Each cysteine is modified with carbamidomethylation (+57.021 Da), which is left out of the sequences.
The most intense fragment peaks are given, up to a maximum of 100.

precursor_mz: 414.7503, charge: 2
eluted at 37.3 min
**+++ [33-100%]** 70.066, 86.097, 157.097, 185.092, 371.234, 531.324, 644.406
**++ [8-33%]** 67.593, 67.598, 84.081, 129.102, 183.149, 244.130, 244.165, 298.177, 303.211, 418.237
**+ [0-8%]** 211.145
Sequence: SPLIDRK
How sure: 50%
Close rivals: SPLLDRK [50%]
I/L variants: identical fragment masses.
Precursor neutral mass: 827.486 Da
Fragment annotation for the first candidate: 70.066: imm P, 84.081: imm K-17, 86.097: imm L/I, 129.102: y1-18, 157.097: a2, 183.149: int. PL-28, 185.092: b2, 211.145: int. PL, 298.177: b3, 303.211: y2, 371.234: y6^2, 418.237: y3, 531.324: y4, 644.406: y5

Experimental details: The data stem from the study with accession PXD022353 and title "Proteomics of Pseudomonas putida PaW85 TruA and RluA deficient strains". Taxon: Pseudomonas putida KT2440. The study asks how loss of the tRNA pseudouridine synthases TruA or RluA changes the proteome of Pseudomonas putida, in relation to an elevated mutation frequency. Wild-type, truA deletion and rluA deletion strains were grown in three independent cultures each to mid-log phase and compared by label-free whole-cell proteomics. Experimental condition: strain: PaW85 (KT2440 isogenic); material: whole cells; genotype: truA deletion; medium: M9 glucose + casamino acids; time: mid-log phase. The proteins had been digested by trypsin. Measured on LTQ Orbitrap XL.